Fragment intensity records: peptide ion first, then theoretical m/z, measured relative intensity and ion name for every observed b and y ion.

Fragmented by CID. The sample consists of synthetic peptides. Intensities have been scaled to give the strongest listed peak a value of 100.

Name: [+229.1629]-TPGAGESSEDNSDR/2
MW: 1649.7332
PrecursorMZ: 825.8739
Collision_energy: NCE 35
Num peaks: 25
331.218 23 b1
377.178 1 y3
411.665 2 y7++
485.292 3 b3
491.221 54 y4
548.213 1 y10++
556.329 7 b4
606.248 13 y5
613.351 3 b5
660.769 28 y13++
735.290 4 y6
742.393 18 b6
829.425 1 b7
909.354 20 y8
916.457 4 b8
1038.397 2 y9
1045.500 14 b9
1095.418 9 y10
1160.527 55 b10
1166.456 5 y11
1223.477 7 y12
1274.570 3 b11
1320.530 100 y13
1361.602 3 b12
1476.629 24 b13

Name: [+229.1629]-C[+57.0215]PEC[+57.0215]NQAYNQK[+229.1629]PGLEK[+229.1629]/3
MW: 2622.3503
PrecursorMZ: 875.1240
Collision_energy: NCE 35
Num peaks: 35
376.276 16 y1
386.742 1 y5++
390.201 23 b1
487.254 3 b2
505.318 7 y2
565.371 11 y6++
616.296 10 b3
618.402 5 y3
629.400 9 y7++
675.424 6 y4
686.422 16 y8++
767.953 12 y9++
772.477 100 y5
776.327 4 b4
803.472 10 y10++
867.501 2 y11++
890.370 4 b5
924.523 3 y12++
926.448 99 b11++
974.974 1 b12++
1003.485 2 b13++
1004.538 10 y13++
1018.428 6 b6
1089.465 7 b7
1117.586 74 y15++
1124.548 15 b15++
1129.734 7 y6
1252.529 5 b8
1257.793 2 y7
1366.572 4 b9
1371.836 3 y8
1494.630 5 b10
1534.899 2 y9
1605.937 1 y10
1851.888 2 b11

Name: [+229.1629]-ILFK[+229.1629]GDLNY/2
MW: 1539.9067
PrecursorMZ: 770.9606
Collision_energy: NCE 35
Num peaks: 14
343.254 8 b1
456.338 6 b2
480.836 7 b4++
509.347 2 b5++
566.860 100 b6++
603.407 3 b3
623.402 8 b7++
680.424 53 b8++
938.514 4 y6
960.665 1 b4
1017.686 2 b5
1085.583 8 y7
1132.713 1 b6
1198.667 11 y8

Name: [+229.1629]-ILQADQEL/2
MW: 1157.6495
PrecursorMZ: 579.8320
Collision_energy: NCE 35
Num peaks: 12
261.145 27 y2
343.254 20 b1
389.203 20 y3
456.338 47 b2
504.230 20 y4
584.397 20 b3
655.434 53 b4
703.326 27 y6
770.461 53 b5
816.410 13 y7
898.520 100 b6
1027.562 33 b7